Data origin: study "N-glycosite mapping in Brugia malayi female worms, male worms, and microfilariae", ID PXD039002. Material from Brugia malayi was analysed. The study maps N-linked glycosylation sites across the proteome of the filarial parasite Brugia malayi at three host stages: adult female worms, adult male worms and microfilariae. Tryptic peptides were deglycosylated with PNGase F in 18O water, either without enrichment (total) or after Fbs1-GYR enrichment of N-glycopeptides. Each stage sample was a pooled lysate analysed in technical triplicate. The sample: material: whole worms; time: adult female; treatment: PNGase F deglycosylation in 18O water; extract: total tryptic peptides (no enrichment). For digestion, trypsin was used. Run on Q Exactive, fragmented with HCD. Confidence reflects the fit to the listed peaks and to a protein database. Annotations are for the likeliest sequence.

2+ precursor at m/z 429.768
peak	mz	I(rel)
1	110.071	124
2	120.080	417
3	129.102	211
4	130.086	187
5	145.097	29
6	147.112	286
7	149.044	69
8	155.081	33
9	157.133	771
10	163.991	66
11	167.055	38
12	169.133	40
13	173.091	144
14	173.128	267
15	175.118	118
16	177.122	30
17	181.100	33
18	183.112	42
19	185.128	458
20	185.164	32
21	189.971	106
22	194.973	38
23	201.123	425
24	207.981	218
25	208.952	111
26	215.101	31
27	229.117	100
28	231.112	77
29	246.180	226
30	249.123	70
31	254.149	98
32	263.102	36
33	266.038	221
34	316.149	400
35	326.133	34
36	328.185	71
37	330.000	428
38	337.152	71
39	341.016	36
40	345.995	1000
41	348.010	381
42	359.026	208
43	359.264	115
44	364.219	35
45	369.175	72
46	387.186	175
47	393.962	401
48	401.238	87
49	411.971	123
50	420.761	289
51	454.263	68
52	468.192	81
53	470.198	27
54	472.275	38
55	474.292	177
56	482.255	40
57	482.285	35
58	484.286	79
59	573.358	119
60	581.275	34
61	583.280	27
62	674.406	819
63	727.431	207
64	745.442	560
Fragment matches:
* 147.112 = y1 +K
* 246.180 = y2 +V
* 359.264 = y3 +I
* 474.292 = y4 +D
* 573.358 = y5 +V
* 674.406 = y6 +T
* 745.442 = y7 +A
* 185.128 = b2 +IA
* 129.102 = y1-18
* 130.086 = y1-17
* 727.431 = y7-18
* 364.219 = y7-18^2
* 482.255 = b5-18
* 157.133 = a2
* 420.761 = parent-18^2
* 316.149 = int TVD
* 328.185 = int VDI
* 387.186 = int ATVD
Interpretation: IATVDIVK
Assignment confidence: 0.99
Not ruled out: none in contention
Modifications: none
Elemental formula: C39H71N9O12
Calculated mass: 857.5222 Da
Bonds covered: 7 of 7
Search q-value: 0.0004
Observed mass: 857.521 Da
Stretches of unproven order: none